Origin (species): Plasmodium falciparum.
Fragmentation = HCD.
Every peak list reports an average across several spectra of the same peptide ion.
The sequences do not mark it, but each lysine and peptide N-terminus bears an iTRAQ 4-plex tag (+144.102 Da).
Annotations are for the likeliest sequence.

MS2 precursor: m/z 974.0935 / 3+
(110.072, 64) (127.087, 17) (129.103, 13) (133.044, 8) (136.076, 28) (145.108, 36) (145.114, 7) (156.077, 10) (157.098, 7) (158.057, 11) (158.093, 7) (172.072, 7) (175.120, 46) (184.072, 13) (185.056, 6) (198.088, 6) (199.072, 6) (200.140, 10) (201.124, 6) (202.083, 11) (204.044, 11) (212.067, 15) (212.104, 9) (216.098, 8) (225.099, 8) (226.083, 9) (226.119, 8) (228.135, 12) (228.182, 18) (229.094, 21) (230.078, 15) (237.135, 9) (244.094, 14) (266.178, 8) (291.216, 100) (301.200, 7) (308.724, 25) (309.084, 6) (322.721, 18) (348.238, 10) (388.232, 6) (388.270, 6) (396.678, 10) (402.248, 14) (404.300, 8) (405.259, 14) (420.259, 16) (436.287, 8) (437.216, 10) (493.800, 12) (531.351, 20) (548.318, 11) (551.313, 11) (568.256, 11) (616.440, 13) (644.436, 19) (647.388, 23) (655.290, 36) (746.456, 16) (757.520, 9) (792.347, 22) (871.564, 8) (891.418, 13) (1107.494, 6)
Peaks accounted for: 110.072 is Imm-H; 145.108 is cleaved tag; 158.093 is y1-NH3; 175.120 is y1; 266.178 is b2++; 322.721 is b3++; 396.678 is y6++; 436.287 is b5++; 437.216 is y3; 493.800 is b6++; 531.351 is b2; 551.313 is b7++; 568.256 is y4; 616.440 is a3; 644.436 is b3; 655.290 is y5; 757.520 is b4; 792.347 is y6; 871.564 is b5; 891.418 is y7; 1107.494 is y9
Peptide: KNILNDDGSS(+79.97)DGNDTDVHSMFDR (prob. 60%); or KNILNDDGS(+79.97)SDGNDTDVHSMFDR (prob. 35%)
The doubt is over which residue is modified.